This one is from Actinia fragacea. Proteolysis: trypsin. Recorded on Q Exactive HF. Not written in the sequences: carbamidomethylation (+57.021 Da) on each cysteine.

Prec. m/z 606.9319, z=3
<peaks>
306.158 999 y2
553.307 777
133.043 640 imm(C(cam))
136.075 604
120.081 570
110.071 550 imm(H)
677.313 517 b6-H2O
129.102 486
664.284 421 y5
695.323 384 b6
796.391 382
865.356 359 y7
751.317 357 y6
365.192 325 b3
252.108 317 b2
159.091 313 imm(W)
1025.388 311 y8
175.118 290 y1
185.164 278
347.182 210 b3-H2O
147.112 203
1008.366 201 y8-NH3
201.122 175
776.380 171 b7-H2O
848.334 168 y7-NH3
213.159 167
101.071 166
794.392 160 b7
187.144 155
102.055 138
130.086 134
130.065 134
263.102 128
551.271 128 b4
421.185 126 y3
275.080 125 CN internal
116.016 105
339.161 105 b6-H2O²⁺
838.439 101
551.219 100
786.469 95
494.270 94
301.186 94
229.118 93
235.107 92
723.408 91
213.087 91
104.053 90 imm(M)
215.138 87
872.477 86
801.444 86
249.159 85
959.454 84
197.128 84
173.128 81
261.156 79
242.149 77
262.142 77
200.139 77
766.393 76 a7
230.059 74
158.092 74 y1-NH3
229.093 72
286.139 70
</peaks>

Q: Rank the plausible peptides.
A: HNIWGSVCNSGWDMR, confident, 99%

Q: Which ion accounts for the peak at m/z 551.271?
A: The peak at m/z 551.271 belongs to b4, i.e. the first 4 residues (HNIW), charge 1+.

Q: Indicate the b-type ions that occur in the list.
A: b2, b3, b4, b6 and b7.

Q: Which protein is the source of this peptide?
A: LOW QUALITY PROTEIN: scavenger receptor cysteine-rich domain superfamily protein-like (LOC116287676, A0A6P8H440, Actinia tenebrosa), residues 639 to 653 (not unique: other genes encoding it, 1).